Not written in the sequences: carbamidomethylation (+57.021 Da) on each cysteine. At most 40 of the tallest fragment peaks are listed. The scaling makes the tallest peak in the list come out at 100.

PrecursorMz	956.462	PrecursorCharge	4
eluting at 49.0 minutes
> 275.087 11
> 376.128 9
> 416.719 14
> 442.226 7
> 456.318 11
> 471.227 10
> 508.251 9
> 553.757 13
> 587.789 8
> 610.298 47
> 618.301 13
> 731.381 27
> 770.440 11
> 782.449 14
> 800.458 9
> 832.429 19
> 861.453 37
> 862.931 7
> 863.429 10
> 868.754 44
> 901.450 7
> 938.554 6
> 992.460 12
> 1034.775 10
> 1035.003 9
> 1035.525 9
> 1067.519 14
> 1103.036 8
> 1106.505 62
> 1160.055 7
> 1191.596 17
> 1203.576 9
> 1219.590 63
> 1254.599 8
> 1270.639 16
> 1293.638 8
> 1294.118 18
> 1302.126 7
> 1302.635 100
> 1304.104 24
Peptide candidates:
- RNAEFLTCNIPTSNASNNM[Oxidation]VTTEKVEN[Deamidated]GQEPVIK | 55%
- RNAEFLTCNIPTSNASN[Deamidated]NM[Oxidation]VTTEKVENGQEPVIK | 10%
- RNAEFLTCNIPTSNASNN[Deamidated]M[Oxidation]VTTEKVENGQEPVIK | 10%
- something else | 25%
The fragments leave the site open.
Fragment annotation, taking the likeliest candidate:
> 275.087 11 <n/a>
> 376.128 9 <internal TCN>
> 416.719 14 <b7++>
> 442.226 7 <n/a>
> 456.318 11 <y4>
> 471.227 10 <b4>
> 508.251 9 <n/a>
> 553.757 13 <b9++>
> 587.789 8 <n/a>
> 610.298 47 <b10++>
> 618.301 13 <b5>
> 731.381 27 <b6>
> 770.440 11 <y7>
> 782.449 14 <n/a>
> 800.458 9 <n/a>
> 832.429 19 <b7>
> 861.453 37 <n/a>
> 862.931 7 <n/a>
> 863.429 10 <n/a>
> 868.754 44 <y24+++>
> 901.450 7 <y16-NH3++>
> 938.554 6 <n/a>
> 992.460 12 <b8>
> 1034.775 10 <n/a>
> 1035.003 9 <n/a>
> 1035.525 9 <y19-CH4SO++>
> 1067.519 14 <y19++>
> 1103.036 8 <y20++>
> 1106.505 62 <b9>
> 1160.055 7 <y21++>
> 1191.596 17 <a10>
> 1203.576 9 <y22++>
> 1219.590 63 <b10>
> 1254.599 8 <n/a>
> 1270.639 16 <n/a>
> 1293.638 8 <n/a>
> 1294.118 18 <y24-NH3++>
> 1302.126 7 <n/a>
> 1302.635 100 <y24++>
> 1304.104 24 <n/a>

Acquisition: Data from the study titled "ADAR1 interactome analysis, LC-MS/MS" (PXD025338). organism=Homo sapiens. Conditions of this sample: strain: HEK-293T; material: cells. The peptides result from digestion with trypsin. Mass spectrometer Q Exactive, fragmentation HCD.